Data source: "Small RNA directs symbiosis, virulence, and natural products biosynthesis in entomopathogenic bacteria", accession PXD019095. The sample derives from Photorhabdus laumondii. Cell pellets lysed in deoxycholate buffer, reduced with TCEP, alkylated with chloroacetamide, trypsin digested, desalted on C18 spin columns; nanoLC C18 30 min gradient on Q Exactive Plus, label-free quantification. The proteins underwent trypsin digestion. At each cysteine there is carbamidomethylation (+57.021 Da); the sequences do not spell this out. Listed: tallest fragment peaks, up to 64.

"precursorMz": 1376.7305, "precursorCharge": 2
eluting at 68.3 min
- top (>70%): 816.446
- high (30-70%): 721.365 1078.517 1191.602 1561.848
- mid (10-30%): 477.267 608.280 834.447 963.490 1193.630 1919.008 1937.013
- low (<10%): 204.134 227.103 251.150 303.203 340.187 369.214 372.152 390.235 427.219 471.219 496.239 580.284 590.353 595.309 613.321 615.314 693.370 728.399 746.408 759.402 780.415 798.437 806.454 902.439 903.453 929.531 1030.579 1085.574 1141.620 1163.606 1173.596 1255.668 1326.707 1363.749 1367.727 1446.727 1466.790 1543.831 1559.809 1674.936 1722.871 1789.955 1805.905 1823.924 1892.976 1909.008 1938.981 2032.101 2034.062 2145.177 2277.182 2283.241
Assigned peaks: y8 at 816.446, b11 at 1191.602, y15 at 1561.848, b7 at 721.365, b10 at 1078.517, b8 at 834.447, b18 at 1937.013, b6 at 608.280, y18 at 1919.008, y5 at 477.267, b9 at 963.490, a7 at 693.370, b15 at 1559.809, y19 at 2032.101, y10 at 1030.579, y9 at 929.531, y16 at 1674.936, y6 at 590.353, y4 at 390.235, a11 at 1163.606, a6 at 580.284, b17 at 1823.924, y17 at 1789.955, y2 at 204.134, y21^2 at 1141.620, b16 at 1722.871, internal IPE at 340.187, internal PE at 227.103, y3 at 303.203, y23^2 at 1255.668, b19 at 2034.062, y8-H2O at 798.437, y20 at 2145.177, b4 at 372.152, b17-H2O at 1805.905, b17-H2O^2 at 903.453, internal DIPT at 427.219, a8 at 806.454, y13 at 1363.749, prec-H2O^2 at 1367.727, b15^2 at 780.415, a18 at 1909.008, b14 at 1446.727, b11-H2O at 1173.596, b5 at 471.219, internal PEISSV at 613.321, y15-H2O at 1543.831, internal IPTG at 369.214, internal HL at 251.150
Putative IDs:
#1 GNAEVHLIEDIPTGIYTIPEISSVGK | 99%
Elemental formula: C123H198N30O41; Precursor mass error: +4.9 ppm; Share of listed intensity explained: 90%; Taxon: Photorhabdus laumondii; Measured neutral mass: 2751.446 Da; Residues the ladder does not order: G1-A3, P12-T13, G25-K26